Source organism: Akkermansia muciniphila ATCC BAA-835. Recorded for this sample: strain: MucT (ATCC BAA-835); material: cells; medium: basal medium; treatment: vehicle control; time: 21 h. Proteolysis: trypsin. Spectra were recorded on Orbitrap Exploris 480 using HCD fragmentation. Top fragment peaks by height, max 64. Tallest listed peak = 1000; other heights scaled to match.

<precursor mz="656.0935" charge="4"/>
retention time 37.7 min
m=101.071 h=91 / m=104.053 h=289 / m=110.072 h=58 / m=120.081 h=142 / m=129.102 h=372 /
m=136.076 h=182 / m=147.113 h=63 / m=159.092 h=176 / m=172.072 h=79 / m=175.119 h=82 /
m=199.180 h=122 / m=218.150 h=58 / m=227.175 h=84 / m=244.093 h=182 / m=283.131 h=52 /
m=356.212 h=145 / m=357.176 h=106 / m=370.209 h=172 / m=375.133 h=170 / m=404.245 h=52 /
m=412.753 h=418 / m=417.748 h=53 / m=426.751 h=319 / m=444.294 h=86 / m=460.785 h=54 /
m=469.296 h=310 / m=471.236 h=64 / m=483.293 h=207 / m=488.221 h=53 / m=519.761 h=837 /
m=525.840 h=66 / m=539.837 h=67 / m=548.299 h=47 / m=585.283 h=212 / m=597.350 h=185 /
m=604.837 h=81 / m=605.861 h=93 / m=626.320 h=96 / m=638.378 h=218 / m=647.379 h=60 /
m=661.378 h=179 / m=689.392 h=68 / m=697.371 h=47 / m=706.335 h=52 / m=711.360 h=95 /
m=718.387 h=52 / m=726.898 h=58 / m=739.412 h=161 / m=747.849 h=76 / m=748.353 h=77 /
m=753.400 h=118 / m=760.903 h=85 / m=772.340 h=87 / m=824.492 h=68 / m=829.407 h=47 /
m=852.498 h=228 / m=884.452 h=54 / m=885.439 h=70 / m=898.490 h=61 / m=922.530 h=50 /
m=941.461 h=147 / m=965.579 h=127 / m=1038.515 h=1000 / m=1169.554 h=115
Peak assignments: 175.119: y1 +R; 444.294: y4 +GVL; 638.378: y6 +GH; 753.400: y7 +D; 884.452: y8 +M; 941.461: y9 +G; 471.236: y9^2; 1038.515: y10 +P; 519.761: y10^2; 1169.554: y11 +M; 585.283: y11^2; 772.340: y14^2 +DQM; 885.439: y16^2 +LL; 626.320: b5; 739.412: b6 +L; 370.209: b6^2; 852.498: b7 +I; 426.751: b7^2; 965.579: b8 +L; 483.293: b8^2; 539.837: b9^2 +L; 597.350: b10^2 +D; 661.378: b11^2 +Q; 726.898: b12^2 +M; 417.748: b7-H2O^2; 718.387: b12-NH3^2; 199.180: int LI-CO; 227.175: int LI; 244.093: int DQ; 357.176: int LDQ; 375.133: int DQM; 488.221: int LDQM; 101.071: imm(Q); 104.053: imm(M); 110.072: imm(H)
Peptide matches:
- RDKPELILLDQMMPGMDGHGVLR | confident
PTMs: none
Explained intensity: 66%
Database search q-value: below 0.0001
Protein: Two component transcriptional regulator, winged helix family (Amuc_1110, B2UR51)
Species: Akkermansia muciniphila
Neutral mass: 2620.345 Da